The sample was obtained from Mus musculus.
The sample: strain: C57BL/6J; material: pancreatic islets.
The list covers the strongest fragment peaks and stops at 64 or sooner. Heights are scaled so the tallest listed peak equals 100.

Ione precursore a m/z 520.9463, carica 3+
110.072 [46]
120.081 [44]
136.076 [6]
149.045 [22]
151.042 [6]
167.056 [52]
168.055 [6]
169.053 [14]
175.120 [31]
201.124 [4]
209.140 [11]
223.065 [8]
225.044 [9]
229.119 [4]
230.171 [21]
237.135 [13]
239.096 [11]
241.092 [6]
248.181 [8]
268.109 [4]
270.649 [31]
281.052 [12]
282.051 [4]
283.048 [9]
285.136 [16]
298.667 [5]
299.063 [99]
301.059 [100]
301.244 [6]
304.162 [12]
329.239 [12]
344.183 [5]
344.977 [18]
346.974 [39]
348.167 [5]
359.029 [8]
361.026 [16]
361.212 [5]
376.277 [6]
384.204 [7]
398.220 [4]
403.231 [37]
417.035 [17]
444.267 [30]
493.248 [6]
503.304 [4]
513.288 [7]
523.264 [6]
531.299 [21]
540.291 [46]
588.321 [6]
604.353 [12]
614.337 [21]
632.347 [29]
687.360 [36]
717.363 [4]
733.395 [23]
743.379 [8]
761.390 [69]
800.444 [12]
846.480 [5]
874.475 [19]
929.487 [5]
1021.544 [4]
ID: (tmt)-VN(deam)STELFHVER, firm
Mods: a TMT 6/10/11-plex tag on the N-terminus and deamidation on N2
Precursor mass error: +1.5 ppm
Explained intensity: 56%
Cleavages seen: 10 of 10
Protein: Multiple epidermal growth factor-like domains protein 8 (Megf8, P60882)
Residues: 420-430
Organism: Mus musculus
Neutral mass: 1559.817 Da
Order not fixed by the main ion series: none
Identified fragments: y1 175.120; y2 304.162; y3 403.231; y4 540.291; y4²⁺ 270.649; y5 687.360; y5²⁺ 344.183; y6 800.444; y7 929.487; b1 329.239; b2 444.267; b3 531.299; b4 632.347; b5 761.390; b6 874.475; b7 1021.544; y4-NH3 523.264; b3-H2O 513.288; b4-H2O 614.337; b5-H2O 743.379; a1 301.244; a3 503.304; a4 604.353; a5 733.395; a6 846.480; int. VE-CO 201.124; int. HV-CO 209.140; int. VE 229.119; int. HV 237.135; int. FH 285.136; int. FHV 384.204; int. LFH 398.220; imm. H 110.072; imm. F 120.081; cleaved tag 230.171